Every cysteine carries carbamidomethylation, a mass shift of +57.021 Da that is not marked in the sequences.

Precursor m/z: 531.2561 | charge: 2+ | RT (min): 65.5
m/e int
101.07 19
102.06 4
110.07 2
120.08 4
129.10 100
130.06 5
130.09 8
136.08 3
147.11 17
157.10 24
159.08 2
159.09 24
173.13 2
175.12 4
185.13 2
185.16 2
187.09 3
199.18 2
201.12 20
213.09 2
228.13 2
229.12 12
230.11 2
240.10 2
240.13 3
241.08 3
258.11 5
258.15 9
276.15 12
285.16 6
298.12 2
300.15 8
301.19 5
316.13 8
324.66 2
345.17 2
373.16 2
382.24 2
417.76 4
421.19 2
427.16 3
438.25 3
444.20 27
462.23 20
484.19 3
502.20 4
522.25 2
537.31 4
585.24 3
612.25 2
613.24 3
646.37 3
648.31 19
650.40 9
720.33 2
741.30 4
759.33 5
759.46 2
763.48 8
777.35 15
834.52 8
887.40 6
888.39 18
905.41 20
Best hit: GVQEWWEK (prob. 0.99)
PTMs: none
Molecular formula: C50H68N12O14
Backbone bonds with an ion: 6 of 7
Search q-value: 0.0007
Organism: Marchantia polymorpha
Observed mass: 1060.498 Da
Fragment assignments:
a2: 129.10
y6-H2O^2+: 444.20
W immonium: 159.09
b2: 157.10
y3: 462.23
y6: 905.41
Q immonium: 101.07
y4: 648.31
y6-NH3: 888.39
y1: 147.11
y5: 777.35
y2: 276.15
y2-H2O: 258.15
int EW: 316.13
y1-NH3: 130.09
y6-H2O: 887.40
b3: 285.16
E immonium: 102.06
int EWW: 502.20
int WW-CO: 345.17
y4^2+: 324.66
int WW: 373.16
int VQ: 228.13
int EW-H2O: 298.12
prec-H2O^2+: 522.25
Probably mixed in: DLAILVHGPK, charge 2, m/z 531.82; its peaks: b2 229.12, b3 300.15, y3 301.19, y4 438.25, y5 537.31, y6 650.40, y7 763.48, y8 834.52

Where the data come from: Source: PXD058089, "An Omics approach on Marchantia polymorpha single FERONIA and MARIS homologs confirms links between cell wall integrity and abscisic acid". The sample was prepared from Marchantia polymorpha. Sample conditions: run type: fraction series; material: thallus with rhizoids; pooled conditions: Tak-1, Tak-2, Mpfer-1, Mpmri-1; extract: strong cation exchange fractionation; fraction: SCX fraction 8. The protease here was trypsin. Which instrument and fragmentation? Q Exactive Plus and HCD.